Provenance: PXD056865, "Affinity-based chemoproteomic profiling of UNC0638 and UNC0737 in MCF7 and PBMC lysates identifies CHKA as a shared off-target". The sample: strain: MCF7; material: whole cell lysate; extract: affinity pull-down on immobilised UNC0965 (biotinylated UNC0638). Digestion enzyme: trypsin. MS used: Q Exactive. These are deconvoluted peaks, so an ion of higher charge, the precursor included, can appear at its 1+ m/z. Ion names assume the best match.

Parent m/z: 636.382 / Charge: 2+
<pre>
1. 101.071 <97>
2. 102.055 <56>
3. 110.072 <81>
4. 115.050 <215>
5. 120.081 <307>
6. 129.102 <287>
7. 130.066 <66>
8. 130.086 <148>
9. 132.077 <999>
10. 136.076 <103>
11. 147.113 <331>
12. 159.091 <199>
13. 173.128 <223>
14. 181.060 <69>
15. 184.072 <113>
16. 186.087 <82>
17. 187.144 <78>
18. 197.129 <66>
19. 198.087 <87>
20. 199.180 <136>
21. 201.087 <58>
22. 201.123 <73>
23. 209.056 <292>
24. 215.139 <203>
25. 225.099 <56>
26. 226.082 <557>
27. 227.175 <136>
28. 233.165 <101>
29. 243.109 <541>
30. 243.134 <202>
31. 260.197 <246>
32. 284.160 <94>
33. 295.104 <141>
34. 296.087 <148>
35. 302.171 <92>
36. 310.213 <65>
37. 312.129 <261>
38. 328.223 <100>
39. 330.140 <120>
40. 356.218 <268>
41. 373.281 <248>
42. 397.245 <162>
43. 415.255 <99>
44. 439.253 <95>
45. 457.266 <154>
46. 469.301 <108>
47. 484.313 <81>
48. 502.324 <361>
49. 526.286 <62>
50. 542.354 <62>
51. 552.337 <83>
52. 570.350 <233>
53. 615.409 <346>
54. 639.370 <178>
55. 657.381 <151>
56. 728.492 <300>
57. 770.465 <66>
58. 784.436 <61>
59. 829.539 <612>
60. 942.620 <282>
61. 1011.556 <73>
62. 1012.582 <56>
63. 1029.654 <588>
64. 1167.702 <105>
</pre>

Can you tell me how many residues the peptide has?
11 amino acid residues.

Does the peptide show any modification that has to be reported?
The answer is no.

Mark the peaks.
* 101.071 = imm(Q)
* 102.055 = imm(E)
* 129.102 = y1-H2O
* 130.086 = y1-NH3
* 147.113 = y1
* 173.128 = int. SL-CO
* 187.144 = int. LT-CO
* 197.129 = int. LT-H2O
* 199.180 = int. LI-CO
* 201.123 = int. SL
* 215.139 = int. LT
* 225.099 = b2-H2O
* 226.082 = b2-NH3
* 227.175 = int. LI
* 243.109 = b2
* 243.134 = int. IE
* 260.197 = y2
* 284.160 = int. SLT-H2O
* 302.171 = int. SLT
* 310.213 = int. LTL-H2O
* 312.129 = b3-H2O
* 328.223 = int. LTL
* 330.140 = b3
* 356.218 = int. LIE
* 373.281 = y3
* 415.255 = int. SLTL
* 457.266 = int. TLIE
* 469.301 = int. LIEL
* 484.313 = y4-H2O
* 502.324 = y4
* 570.350 = y10-H2O²⁺
* 615.409 = y5
* 728.492 = y6
* 829.539 = y7
* 942.620 = y8
* 1029.654 = y9

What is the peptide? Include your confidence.
NQSLTLIELLK - 0.99

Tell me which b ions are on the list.
b2 and b3.

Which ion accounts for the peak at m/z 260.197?
You are looking at y2 at m/z 260.197, which corresponds to the last 2 residues (LK), charge 1+.

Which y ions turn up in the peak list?
y1, y2, y3, y4, y5, y6, y7, y8 and y9.

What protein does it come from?
Zinc finger protein 644 (ZNF644, Q9H582), residues 1166 to 1176.